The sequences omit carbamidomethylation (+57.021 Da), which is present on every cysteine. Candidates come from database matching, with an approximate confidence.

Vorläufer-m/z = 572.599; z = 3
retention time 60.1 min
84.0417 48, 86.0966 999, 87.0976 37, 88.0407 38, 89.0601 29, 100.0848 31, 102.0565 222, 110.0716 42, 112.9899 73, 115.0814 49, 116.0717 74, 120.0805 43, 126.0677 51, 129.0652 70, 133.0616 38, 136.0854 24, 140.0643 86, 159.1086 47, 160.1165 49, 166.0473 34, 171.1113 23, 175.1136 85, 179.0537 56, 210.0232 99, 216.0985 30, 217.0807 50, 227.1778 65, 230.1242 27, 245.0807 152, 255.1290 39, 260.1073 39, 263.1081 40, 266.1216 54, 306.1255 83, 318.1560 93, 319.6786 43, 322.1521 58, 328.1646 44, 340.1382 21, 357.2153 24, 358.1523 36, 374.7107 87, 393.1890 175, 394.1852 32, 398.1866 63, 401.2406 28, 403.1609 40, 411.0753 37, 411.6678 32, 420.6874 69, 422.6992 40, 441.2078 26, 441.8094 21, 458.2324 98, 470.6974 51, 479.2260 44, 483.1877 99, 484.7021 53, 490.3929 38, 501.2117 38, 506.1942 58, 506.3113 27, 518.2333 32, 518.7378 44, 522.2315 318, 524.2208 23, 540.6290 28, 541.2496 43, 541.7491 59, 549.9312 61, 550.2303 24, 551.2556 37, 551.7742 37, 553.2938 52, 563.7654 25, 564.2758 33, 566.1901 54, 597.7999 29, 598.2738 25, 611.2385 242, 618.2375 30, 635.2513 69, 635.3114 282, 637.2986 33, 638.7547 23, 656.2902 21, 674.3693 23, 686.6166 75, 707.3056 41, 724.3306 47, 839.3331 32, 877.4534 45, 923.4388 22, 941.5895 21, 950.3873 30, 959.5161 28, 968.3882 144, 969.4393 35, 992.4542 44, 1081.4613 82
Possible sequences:
* HDTEQIDELLEAM(+15.99)R - 99%
Modifications: oxidation on M13; Molecular formula: C70H114N20O28S; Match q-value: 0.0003; Observed mass: 1714.775 Da; Order taken from the database: H1-E4, M13-R14
Ions assigned: 86.0966 = Imm-L/I | 522.2315 = y4 | 635.3114 = y5 | 611.2385 = b5 | 393.1890 = y3 | 968.3882 = b8 | 483.1877 = b4 | 458.2324 = y4-CH4SO | 374.7107 = y6²⁺ | 306.1255 = b5²⁺ | 1081.4613 = b9 | 322.1521 = y2 | 484.7021 = b8²⁺ | 217.0807 = int. DT | 724.3306 = b6 | 877.4534 = y7 | 992.4542 = y8 | 541.2496 = b9²⁺ | 110.0716 = Imm-H | 707.3056 = b6-NH3 | 411.6678 = b7-NH3²⁺ | 950.3873 = b8-H2O

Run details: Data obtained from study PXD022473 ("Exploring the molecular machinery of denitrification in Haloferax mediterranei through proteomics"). The sample originates from Haloferax mediterranei ATCC 33500. Experimental condition: strain: R-4 (ATCC 33500); material: membrane fraction (detergent micelles); genotype: wild type; treatment: anaerobic with 50 mM nitrate (denitrifying); time: 6 days anaerobic incubation; medium: 20% salt water with 0.5% yeast extract; extract: Triton X-100 solubilised membrane proteins; method: reversed-phase peptide LC, positive ESI QTOF, Auto MS/MS. Peptides were generated by digestion with trypsin. Precursors were fragmented using CID.